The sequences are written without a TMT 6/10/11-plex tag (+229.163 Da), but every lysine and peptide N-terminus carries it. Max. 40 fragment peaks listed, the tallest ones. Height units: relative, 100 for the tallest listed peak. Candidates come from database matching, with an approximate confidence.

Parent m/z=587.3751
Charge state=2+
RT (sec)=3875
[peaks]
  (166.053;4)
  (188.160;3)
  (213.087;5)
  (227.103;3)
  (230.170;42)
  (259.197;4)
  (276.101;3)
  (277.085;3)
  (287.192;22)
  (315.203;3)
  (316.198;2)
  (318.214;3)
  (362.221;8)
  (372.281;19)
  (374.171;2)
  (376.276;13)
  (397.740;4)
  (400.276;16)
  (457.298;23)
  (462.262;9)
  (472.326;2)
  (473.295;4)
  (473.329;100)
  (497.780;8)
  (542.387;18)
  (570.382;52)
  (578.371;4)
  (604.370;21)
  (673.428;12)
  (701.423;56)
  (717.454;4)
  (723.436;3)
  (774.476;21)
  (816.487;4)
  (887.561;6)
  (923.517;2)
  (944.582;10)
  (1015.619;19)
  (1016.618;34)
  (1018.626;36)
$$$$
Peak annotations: 376.276 = y(1) | 473.329 = y(2) | 604.370 = y(3) | 717.454 = y(4) | 774.476 = y(5) | 887.561 = y(6) | 287.192 = b(1) | 400.276 = b(2) | 457.298 = b(3) | 570.382 = b(4) | 701.423 = b(5) | 259.197 = a(1) | 372.281 = a(2) | 542.387 = a(4) | 673.428 = a(5) | 578.371 = prec-H2O²⁺ | 230.170 = intact tag
Leading candidate: GIGLMPK
ID confidence: 99%
Mods: only the fixed ones
Formula: C48[13C]8H98N10[15N]2O12S
Error: -0.0 ppm
Share of listed intensity explained: 71%
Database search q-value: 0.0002
Source protein: Coronin (coro, A0A0B4KEJ7)
Location: 315-321
Protein's organism: Drosophila melanogaster
Precursor neutral mass: 1172.736 Da
Order taken from the database: none

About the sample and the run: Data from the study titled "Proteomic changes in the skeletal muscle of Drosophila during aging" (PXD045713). Species of origin: Drosophila melanogaster. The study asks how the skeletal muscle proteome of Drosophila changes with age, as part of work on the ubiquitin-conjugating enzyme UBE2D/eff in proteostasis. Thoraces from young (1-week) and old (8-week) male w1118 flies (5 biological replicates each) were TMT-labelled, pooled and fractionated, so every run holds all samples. Experimental condition: run type: fraction series; strain: w1118; material: thorax (skeletal muscle), male; mixed conditions: age 1 week and 8 weeks; fraction: 11. Proteins were proteolysed with trypsin. Which instrument and fragmentation? Orbitrap Fusion and HCD.